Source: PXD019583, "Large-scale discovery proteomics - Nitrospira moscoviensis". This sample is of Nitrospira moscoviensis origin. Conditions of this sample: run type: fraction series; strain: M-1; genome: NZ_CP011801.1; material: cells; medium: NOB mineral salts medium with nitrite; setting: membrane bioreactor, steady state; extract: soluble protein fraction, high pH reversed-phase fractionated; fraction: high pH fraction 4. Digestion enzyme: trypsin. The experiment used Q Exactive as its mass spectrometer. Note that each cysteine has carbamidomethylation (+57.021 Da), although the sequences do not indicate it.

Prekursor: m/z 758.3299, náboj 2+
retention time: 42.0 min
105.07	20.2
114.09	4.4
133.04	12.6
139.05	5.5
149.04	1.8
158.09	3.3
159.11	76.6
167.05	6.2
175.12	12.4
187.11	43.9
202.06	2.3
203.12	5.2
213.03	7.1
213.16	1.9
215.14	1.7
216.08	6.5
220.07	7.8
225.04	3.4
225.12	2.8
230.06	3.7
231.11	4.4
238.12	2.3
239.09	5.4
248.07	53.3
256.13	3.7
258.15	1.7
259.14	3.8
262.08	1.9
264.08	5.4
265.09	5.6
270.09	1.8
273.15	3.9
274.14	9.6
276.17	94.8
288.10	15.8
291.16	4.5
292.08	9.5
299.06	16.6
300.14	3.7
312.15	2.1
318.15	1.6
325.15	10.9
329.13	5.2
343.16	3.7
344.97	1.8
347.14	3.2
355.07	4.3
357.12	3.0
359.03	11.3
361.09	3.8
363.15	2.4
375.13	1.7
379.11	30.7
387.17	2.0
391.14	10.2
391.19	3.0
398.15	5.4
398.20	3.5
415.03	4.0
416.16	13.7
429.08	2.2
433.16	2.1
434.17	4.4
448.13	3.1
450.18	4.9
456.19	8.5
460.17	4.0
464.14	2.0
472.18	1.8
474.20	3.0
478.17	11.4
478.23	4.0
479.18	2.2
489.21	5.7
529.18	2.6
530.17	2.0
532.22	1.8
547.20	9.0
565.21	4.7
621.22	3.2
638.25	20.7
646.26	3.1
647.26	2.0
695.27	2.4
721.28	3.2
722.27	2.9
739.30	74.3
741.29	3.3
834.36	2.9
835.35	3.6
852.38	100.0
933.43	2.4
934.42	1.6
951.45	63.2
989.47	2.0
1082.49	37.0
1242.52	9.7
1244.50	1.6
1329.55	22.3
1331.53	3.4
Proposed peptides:
  SVSCMVITCSDTR [0.99]
Modifications: only the fixed ones; Error: -4.9 ppm; Organism: Nitrospira moscoviensis; Precursor neutral mass: 1514.645 Da; Order not shown by the fragments: S1-V2
Marked peaks: 175.12 y1, 276.17 y2, 391.19 y3, 478.23 y4, 638.25 y5, 739.30 y6, 852.38 y7, 951.45 y8, 1082.49 y9, 1242.52 y10, 1329.55 y11, 187.11 b2, 274.14 b3, 434.17 b4, 565.21 b5, 158.09 y1-NH3, 258.15 y2-H2O, 259.14 y2-NH3, 621.22 y5-NH3, 721.28 y6-H2O, 722.27 y6-NH3, 835.35 y7-NH3, 933.43 y8-H2O, 934.42 y8-NH3, 256.13 b3-H2O, 416.16 b4-H2O, 547.20 b5-H2O, 646.26 b6-H2O, 159.11 a2, 203.12 internal MV-CO, 213.16 internal VI, 215.14 internal IT, 220.07 internal SC-CO, 230.06 internal SC-H2O, 231.11 internal MV, 248.07 internal SC, 262.08 internal TC, 264.08 internal CM-CO, 292.08 internal CM, 329.13 internal VSC-H2O, 347.14 internal VSC, 361.09 internal SCM-H2O, 379.11 internal SCM, 391.14 internal CMV, 464.14 internal TCSD, 133.04 immonium C(cam)